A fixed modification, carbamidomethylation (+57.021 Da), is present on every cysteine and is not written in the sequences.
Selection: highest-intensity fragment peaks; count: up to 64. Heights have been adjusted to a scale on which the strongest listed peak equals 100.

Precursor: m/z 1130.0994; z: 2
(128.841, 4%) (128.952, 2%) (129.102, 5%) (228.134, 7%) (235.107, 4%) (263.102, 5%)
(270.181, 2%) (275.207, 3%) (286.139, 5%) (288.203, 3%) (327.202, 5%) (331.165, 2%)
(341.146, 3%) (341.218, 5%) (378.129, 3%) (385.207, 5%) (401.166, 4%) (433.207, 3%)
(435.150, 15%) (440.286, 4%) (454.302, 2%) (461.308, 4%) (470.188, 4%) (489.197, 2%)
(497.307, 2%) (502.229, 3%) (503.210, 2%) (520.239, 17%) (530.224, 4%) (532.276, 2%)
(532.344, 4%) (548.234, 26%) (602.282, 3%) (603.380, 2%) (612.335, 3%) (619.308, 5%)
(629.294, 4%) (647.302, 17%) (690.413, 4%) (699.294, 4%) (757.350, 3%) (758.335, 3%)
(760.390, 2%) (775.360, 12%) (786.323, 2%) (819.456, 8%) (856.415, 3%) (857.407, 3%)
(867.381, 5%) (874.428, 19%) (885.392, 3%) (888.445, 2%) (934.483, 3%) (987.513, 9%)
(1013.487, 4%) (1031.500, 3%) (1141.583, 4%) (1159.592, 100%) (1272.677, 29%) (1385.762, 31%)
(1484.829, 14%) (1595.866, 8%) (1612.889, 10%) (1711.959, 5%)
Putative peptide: DFDGLVQVIIPQDESAASVKK
Estimated confidence: confident
Molecular formula: C100H163N25O34
Precursor error: +2.1 ppm
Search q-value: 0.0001
From protein: Aspartate--tRNA ligase, mitochondrial (DARS2, Q6PI48)
Species: Homo sapiens
Precursor neutral mass: 2258.184 Da
Fragment annotation:
y1-H2O	129.102
internal-VQ	228.134
a2	235.107
b2	263.102
internal-GLV	270.181
y2	275.207
internal-DGL	286.139
internal-VQV	327.202
internal-PQD	341.146
internal-LVQ	341.218
b3	378.129
internal-DGLV	385.207
internal-FDGL	433.207
b4	435.150
internal-LVQV	440.286
internal-QVII	454.302
y4	461.308
internal-PQDE	470.188
a5	520.239
b5-H2O	530.224
y5	532.344
b5	548.234
y6	603.380
a6	619.308
b6-H2O	629.294
b6	647.302
y7	690.413
b7-H2O	757.350
b7-NH3	758.335
b7	775.360
y8	819.456
b8-H2O	856.415
b8-NH3	857.407
b8	874.428
y9	934.483
b9	987.513
y11-H2O	1141.583
y11	1159.592
y12	1272.677
y13	1385.762
y14	1484.829
y15-NH3	1595.866
y15	1612.889
y16	1711.959

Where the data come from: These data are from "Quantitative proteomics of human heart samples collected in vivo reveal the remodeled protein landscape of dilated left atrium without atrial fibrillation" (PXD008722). In terms of species, the sample is from Homo sapiens. Proteins were proteolysed with trypsin. The fragmentation method was HCD, and the measurements were made on Q Exactive.